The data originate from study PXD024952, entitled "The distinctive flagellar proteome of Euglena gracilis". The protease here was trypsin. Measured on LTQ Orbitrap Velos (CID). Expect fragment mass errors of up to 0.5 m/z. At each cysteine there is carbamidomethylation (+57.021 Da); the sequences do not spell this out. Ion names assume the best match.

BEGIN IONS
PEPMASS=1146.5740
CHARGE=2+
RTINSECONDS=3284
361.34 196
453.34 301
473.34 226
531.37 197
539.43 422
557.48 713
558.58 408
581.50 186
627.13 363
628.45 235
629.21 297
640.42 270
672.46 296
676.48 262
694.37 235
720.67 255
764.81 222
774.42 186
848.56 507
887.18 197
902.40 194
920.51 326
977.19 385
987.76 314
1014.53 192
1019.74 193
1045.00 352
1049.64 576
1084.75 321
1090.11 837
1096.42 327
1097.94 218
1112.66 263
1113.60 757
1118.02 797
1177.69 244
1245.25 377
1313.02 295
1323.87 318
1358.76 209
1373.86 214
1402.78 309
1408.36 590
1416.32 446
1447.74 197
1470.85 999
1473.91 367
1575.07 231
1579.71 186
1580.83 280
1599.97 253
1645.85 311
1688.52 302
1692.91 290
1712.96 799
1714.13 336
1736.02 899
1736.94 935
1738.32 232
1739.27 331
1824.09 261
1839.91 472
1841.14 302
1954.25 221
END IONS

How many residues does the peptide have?
Residue count: 19.

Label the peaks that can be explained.
y(5) at 557.48; y(6) +D at 672.46; y(8) +TF at 920.51; y(9) +E at 1049.64; y(15) at 1839.91; y(16) 2+ +I at 977.19; y(18) 2+ +TH at 1096.42; b(4) at 453.34; b(5) +Q at 581.50; b(6) +L at 694.37; b(12) at 1473.91; b(14) +FD at 1736.02; y(5)-H2O at 539.43; y(13)-H2O at 1580.83; b(6)-H2O at 676.48; b(9)-H2O at 1112.66; b(14) iso1 at 1736.94

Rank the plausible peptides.
TTHIQLEFCIETFDPNAKK
Conf.: confident
Runners-up: n/a

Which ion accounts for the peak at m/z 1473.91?
Assignment for m/z 1473.91: b(12), i.e. the first 12 residues (TTHIQLEFCIET), charge 1+.

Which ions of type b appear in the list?
b4, b5, b6, b12 and b14.

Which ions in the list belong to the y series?
y5, y6, y8, y9, y15, y16 and y18.